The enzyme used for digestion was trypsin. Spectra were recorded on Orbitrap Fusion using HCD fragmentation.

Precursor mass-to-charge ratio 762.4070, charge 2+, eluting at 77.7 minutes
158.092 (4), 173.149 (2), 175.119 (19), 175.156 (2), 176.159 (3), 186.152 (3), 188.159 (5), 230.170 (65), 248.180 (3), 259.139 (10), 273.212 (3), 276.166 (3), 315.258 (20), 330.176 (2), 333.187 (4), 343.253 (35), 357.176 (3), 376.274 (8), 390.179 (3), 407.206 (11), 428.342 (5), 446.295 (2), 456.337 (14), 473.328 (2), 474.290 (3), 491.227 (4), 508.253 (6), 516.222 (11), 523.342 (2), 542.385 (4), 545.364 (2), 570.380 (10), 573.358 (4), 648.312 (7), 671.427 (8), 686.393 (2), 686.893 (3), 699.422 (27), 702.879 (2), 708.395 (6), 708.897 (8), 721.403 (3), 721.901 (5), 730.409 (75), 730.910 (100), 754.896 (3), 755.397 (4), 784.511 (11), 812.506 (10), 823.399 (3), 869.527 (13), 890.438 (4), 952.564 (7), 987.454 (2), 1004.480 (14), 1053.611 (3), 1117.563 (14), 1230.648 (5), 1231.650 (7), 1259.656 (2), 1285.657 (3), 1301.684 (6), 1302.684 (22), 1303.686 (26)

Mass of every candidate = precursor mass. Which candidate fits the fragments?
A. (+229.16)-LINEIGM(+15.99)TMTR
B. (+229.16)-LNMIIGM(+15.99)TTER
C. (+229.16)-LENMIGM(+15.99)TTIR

Answer: A, (+229.16)-LINEIGM(+15.99)TMTR. The counts of b and y ions that match are 10 for A, 3 for B and 2 for C.

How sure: 99%
Marked peaks: 175.12 y1; 276.17 y2; 407.21 y3; 508.25 y4; 343.25 b1; 456.34 b2; 570.38 b3; 699.42 b4; 812.51 b5; 869.53 b6; 158.09 y1-NH3; 259.14 y2-NH3; 390.18 y3-NH3; 491.23 y4-NH3; 648.31 y6-CH4SO; 890.44 y8-CH4SO; 1004.48 y9-CH4SO; 1117.56 y10-CH4SO; 952.56 b7-CH4SO; 1053.61 b8-CH4SO; 1230.65 b9-H2O; 315.26 a1; 428.34 a2; 542.39 a3; 671.43 a4; 784.51 a5; 730.41 prec-CH4SO++; 357.18 int(INE); 230.17 tag ion; 730.91 prec-CH4SO++ iso1; 1231.65 b9-H2O iso1